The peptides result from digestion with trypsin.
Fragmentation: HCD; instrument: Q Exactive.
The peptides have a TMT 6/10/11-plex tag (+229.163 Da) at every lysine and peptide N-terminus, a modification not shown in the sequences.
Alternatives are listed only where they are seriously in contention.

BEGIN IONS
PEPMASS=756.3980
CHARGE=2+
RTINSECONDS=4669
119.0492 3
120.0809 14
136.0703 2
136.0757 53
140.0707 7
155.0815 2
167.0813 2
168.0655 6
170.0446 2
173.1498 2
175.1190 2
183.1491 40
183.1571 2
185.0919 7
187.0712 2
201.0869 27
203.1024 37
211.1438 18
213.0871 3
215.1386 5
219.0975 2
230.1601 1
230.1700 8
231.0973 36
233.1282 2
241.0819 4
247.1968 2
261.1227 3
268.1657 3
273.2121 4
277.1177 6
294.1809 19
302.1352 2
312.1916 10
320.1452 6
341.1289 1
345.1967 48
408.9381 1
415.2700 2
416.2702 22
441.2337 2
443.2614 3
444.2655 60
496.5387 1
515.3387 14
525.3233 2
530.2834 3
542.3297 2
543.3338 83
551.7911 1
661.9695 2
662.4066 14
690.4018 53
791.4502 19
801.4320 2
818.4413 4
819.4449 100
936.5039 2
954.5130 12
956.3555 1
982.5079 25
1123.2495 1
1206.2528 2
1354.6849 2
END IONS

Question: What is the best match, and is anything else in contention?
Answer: DVVFEYPITEA (confidence 0.99)

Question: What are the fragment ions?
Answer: [(219.0975, "y2"), (320.1452, "y3"), (530.2834, "y5"), (345.1967, "b1"), (444.2655, "b2"), (543.3338, "b3"), (690.4018, "b4"), (819.4449, "b5"), (982.5079, "b6"), (201.0869, "y2-18"), (302.1352, "y3-18"), (525.3233, "b3-18"), (801.4320, "b5-18"), (416.2702, "a2"), (515.3387, "a3"), (662.4066, "a4"), (791.4502, "a5"), (954.5130, "a6"), (183.1491, "internal PI-28"), (203.1024, "internal TE-28"), (211.1438, "internal PI"), (213.0871, "internal TE-18"), (215.1386, "internal IT"), (231.0973, "internal TE"), (233.1282, "internal YP-28"), (261.1227, "internal YP"), (277.1177, "internal FE"), (294.1809, "internal PIT-18"), (312.1916, "internal PIT"), (441.2337, "internal PITE"), (120.0809, "F immonium"), (136.0757, "Y immonium"), (230.1700, "intact tag")]

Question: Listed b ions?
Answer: b1, b2, b3, b4, b5 and b6.

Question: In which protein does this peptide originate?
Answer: Ribosomal protein S7A (KIW84_063585, A0A9D4WA85, Pisum sativum), residues 374 to 384; it is shared, with other genes numbering 2.